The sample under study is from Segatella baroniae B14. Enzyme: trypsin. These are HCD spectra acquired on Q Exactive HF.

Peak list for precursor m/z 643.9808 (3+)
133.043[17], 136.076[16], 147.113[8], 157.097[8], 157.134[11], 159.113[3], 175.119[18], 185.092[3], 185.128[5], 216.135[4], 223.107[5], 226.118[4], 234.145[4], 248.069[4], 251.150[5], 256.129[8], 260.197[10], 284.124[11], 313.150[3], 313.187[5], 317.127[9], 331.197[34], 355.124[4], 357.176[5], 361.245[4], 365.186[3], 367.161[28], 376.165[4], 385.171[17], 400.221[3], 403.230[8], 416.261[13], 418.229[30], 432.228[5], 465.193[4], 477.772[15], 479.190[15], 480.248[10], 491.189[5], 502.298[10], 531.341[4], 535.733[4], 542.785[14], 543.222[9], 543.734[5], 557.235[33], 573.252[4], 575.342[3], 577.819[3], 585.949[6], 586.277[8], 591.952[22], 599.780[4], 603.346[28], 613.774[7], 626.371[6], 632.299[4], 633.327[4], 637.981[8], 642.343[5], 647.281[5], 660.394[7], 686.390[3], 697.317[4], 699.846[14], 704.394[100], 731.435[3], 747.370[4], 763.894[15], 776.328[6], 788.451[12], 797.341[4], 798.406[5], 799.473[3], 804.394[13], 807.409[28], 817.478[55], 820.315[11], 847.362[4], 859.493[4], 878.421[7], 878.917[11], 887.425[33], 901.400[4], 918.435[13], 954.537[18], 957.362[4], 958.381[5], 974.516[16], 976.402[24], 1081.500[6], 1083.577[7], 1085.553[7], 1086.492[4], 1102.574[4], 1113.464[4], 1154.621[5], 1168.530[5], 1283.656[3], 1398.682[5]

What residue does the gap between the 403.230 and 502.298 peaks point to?
Measured gap 99.068 versus residue mass 99.068: a match to valine (V).

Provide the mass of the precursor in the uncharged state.
A neutral mass of 1928.921 Da follows from (m/z − 1.00728) × 3.

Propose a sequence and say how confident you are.
GVC(cam)SKDEAEHLTTVVER, probability 0.99

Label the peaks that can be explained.
133.043  imm. C(cam)
157.097  b2
175.119  y1
216.135  internal-SK
248.069  internal-C(cam)S
251.150  internal-HL
317.127  b3
376.165  internal-C(cam)SK
403.230  y3
477.772  y8(2+)
491.189  internal-C(cam)SKD
502.298  y4
557.235  b10(2+)
591.952  y15(3+)
603.346  y5
613.774  b11(2+)
633.327  y11-H2O(2+)
637.981  parent-H2O(3+)
647.281  b6
686.390  y6-H2O
699.846  y12(2+)
704.394  y6
763.894  y13(2+)
776.328  b7
798.406  y14-H2O(2+)
799.473  y7-H2O
807.409  y14(2+)
817.478  y7
847.362  b8
878.421  b16(2+)
878.917  y15-NH3(2+)
887.425  y15(2+)
954.537  y8
976.402  b9
1083.577  y9
1113.464  b10
1154.621  y10
1283.656  y11
1398.682  y12
Likely interfering peptide: AIQDAGAEATVIK, 2+, precursor 643.85. Ions: y1 147.113, b2 185.128, y2 260.197, b3 313.187, y6 660.394, y7 731.435, y8 788.451, y9 859.493, y10 974.516, y11 1102.574